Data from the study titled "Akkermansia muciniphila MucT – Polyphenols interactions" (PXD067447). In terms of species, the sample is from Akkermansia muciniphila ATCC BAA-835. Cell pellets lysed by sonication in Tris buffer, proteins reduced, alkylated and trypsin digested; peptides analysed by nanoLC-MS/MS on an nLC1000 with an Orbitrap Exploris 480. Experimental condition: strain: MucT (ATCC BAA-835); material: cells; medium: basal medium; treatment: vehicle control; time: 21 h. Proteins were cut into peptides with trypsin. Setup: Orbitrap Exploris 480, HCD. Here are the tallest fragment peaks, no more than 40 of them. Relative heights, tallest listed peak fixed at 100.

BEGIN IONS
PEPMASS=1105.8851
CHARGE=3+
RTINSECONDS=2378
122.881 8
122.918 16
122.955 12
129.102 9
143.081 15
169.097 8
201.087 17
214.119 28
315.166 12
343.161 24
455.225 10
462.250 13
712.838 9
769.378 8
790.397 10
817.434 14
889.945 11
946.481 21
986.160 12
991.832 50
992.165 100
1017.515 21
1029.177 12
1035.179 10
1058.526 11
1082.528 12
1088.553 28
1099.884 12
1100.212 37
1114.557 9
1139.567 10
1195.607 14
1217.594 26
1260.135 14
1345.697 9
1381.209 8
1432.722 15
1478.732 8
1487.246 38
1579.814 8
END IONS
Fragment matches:
| m/z | ion |
|---|---|
| 462.25 | y4 |
| 817.43 | y7 +QQV |
| 946.48 | y8 +E |
| 1017.52 | y9 +A |
| 1088.55 | y10 +A |
| 1217.59 | y11 +E |
| 1345.70 | y12 +K |
| 1432.72 | y13 +S |
| 790.40 | y14^2 +F |
| 889.95 | y16^2 +AQ |
| 1195.61 | y21^2 |
| 1260.14 | y22^2 +E |
| 1381.21 | y24^2 +NK |
| 1487.25 | y26^2 +PD |
| 1058.53 | y28^3 +AE |
| 143.08 | b2 +AA |
| 214.12 | b3 +A |
| 343.16 | b4 +E |
| 712.84 | b13^2 |
| 769.38 | b14^2 +L |
| 1114.56 | b20^2 |
| 1478.73 | y26-NH3^2 |
| 315.17 | a4 |
| 1099.88 | p-H2O^3 |
| 1100.21 | p-NH3^3 |
| 201.09 | internal AE |
| 455.23 | internal PDNK |
Sequences that fit:
* AAAEPDNKELQEQLAQFSKEAAEQQVALCR - very high, 99%
Mods: none; Elemental formula: C140H227N41O50S; Monoisotopic mass: 3314.6201 Da; Precursor error: +4.0 ppm; Matched intensity: 63%; Bonds covered: 17 of 29; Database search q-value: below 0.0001; Source protein: Tetratricopeptide repeat protein (Amuc_1443, B2UKZ2); Protein positions: 303-332; Taxon: Akkermansia muciniphila; Order not fixed by the main ion series: P5-D6, N7-K8, L10-Q13, A15-Q16, Q24-V26, A27-R30